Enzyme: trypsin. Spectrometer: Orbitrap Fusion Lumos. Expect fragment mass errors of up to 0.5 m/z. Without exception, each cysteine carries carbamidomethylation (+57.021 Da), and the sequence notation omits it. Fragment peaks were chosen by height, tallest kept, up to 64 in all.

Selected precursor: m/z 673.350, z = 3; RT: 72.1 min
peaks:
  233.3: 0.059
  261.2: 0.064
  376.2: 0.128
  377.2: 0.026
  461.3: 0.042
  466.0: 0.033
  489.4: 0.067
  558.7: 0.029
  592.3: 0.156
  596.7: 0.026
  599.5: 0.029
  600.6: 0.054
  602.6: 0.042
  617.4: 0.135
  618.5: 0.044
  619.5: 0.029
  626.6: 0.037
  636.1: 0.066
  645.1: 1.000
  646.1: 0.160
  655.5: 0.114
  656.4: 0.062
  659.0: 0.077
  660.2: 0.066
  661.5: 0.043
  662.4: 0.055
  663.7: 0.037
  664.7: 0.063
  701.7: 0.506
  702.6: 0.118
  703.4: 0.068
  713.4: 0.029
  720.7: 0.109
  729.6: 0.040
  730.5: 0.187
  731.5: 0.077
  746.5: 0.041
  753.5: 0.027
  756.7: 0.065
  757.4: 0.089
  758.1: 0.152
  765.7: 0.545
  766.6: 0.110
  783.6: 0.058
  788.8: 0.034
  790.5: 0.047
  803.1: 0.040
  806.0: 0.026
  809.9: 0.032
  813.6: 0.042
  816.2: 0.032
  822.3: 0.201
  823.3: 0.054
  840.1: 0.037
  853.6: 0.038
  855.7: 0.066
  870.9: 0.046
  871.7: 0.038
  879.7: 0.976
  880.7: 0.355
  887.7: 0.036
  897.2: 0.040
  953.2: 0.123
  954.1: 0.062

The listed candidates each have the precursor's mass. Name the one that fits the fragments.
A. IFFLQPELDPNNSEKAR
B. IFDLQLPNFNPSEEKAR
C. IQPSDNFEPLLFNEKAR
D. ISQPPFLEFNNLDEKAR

Answer: B

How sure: confident
Fragment ions: 233.3: a2; 261.2: b2; 376.2: b3; 377.2: b3 13C; 489.4: b4; 617.4: b5; 618.5: b5 13C; 645.1: y11++; 701.7: y12++; 730.5: b6; 731.5: b6 13C; 765.7: y13++; 822.3: y14++; 879.7: y15++; 953.2: y16++